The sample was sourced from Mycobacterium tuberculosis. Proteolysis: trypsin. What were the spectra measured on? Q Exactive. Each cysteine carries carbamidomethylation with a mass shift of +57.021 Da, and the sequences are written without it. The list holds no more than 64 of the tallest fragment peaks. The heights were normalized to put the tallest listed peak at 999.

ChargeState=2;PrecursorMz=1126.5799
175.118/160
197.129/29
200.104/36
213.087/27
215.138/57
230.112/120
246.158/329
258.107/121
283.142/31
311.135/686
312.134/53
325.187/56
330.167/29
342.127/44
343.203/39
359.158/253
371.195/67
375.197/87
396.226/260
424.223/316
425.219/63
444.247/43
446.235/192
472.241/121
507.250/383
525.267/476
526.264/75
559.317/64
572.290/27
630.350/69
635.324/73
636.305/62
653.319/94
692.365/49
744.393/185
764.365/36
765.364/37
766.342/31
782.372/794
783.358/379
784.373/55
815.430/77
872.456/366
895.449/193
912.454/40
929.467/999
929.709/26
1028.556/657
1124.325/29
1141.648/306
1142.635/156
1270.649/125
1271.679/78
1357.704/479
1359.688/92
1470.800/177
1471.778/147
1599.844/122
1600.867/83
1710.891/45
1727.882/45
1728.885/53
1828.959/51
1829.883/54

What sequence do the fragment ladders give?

At charge 2+, a precursor m/z of 1126.5799 gives a neutral mass of 2251.145 Da.

For the y series, read from the C-terminus and start from water plus a proton (19.018):
y1 175.118: +156.100 = R
y2 246.158: +71.040 = A
y3 375.197: +129.039 = E
y4 446.235: +71.038 = A
y5 559.317: +113.082 = L/I
y6 630.350: +71.033 = A
y7 744.393: +114.043 = N
y8 815.430: +71.037 = A
y9 872.456: +57.026 = G
y10 929.467: +57.011 = G
y ion 1357.704: +428.237 = residues not identified by this step
y ion 1470.800: +113.096 = L/I
y ion 1599.844: +129.044 = E
y ion 1828.959: +229.115 = a gap that could be Q + T
Interval from the last y ion to the full peptide (MH+): 423.19 = residues not identified by this step

b ions in order from the N-terminus, measured from a proton (1.007):
b ion 311.135: +310.128 = a gap that could be F + Y
b ion 424.223: +113.088 = L/I
b ion 525.267: +101.044 = T
b ion 653.319: +128.052 = Q
b ion 782.372: +129.053 = E
b ion 895.449: +113.077 = L/I

Combined: [gap 310.128]LTQEL[gap 428.237]GGANALAEAR. These steps give only the mass of each gap. Read L as L or I.

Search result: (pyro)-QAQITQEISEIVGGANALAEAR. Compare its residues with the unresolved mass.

310.128 = (pyro)-QAQ (calculated 310.128)
428.237 = SEIV (calculated 428.227)
The whole peptide comes to 2251.144 Da, against 2251.145 measured.

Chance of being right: 99%
Assigned peaks: 929.467 = y10 | 782.372 = b7 | 311.135 = b3 | 1028.556 = y11 | 1357.704 = y14 | 525.267 = b5 | 507.250 = b5-18 | 872.456 = y9 | 246.158 = y2 | 424.223 = b4 | 1141.648 = y12 | 396.226 = a4 | 359.158 = TQE internal | 895.449 = b8 | 446.235 = y4 | 744.393 = y7 | 1470.800 = y15 | 175.118 = y1 | 1599.844 = y16 | 258.107 = QE internal | 472.241 = ITQE internal | 230.112 = TQ internal | 653.319 = b6 | 375.197 = y3 | 815.430 = y8 | 635.324 = b6-18 | 630.350 = y6 | 559.317 = y5 | 636.305 = b6-17 | 215.138 = IT internal | 1728.885 = y17 iso1 | 1828.959 = y18 | 1710.891 = y17-17 | 1727.882 = y17 | 912.454 = y10-17 | 200.104 = AQ internal | 764.365 = b7-18 | 283.142 = a3 | 197.129 = IT-18 internal | 330.167 = EIS internal